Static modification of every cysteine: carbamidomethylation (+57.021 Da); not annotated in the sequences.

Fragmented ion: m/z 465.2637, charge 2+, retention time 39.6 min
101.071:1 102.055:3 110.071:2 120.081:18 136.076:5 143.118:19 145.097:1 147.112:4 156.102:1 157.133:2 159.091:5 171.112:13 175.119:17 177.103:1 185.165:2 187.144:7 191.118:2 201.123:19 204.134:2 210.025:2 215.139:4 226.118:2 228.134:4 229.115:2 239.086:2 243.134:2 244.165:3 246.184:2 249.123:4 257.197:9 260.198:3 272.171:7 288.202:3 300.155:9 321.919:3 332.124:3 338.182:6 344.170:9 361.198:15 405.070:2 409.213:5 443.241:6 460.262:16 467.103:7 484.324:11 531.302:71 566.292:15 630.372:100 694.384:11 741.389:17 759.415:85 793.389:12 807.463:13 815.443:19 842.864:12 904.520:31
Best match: GLEVAVWR (confidence 0.99)
Mods: none
Theoretical neutral mass: 928.5131 Da
Mass error: -0.2 ppm
Share of listed intensity explained: 57%
Bonds covered: 6 of 7
Protein: prolycopene isomerase (CHLRE_16g651923v5, A0A2K3CSZ6)
Order taken from the database: G1-L2
Marked peaks:
m/z 630.372: y5
m/z 759.415: y6
m/z 531.302: y4
m/z 143.118: a2
m/z 175.119: y1
m/z 460.262: y3
m/z 361.198: y2
m/z 171.112: b2
m/z 344.170: y2-NH3
m/z 300.155: b3
m/z 443.241: y3-NH3
m/z 159.091: immonium W
m/z 215.139: LE-CO internal
m/z 102.055: immonium E
m/z 243.134: LE internal

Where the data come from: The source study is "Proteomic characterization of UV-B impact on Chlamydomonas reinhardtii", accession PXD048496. Taxon: Chlamydomonas reinhardtii. The sample: material: cells, membrane-enriched pellet; treatment: UV-B; time: 16 h; medium: High Salt Medium. Proteins were subjected to digestion with trypsin. The mass spectrometer was Q Exactive HF.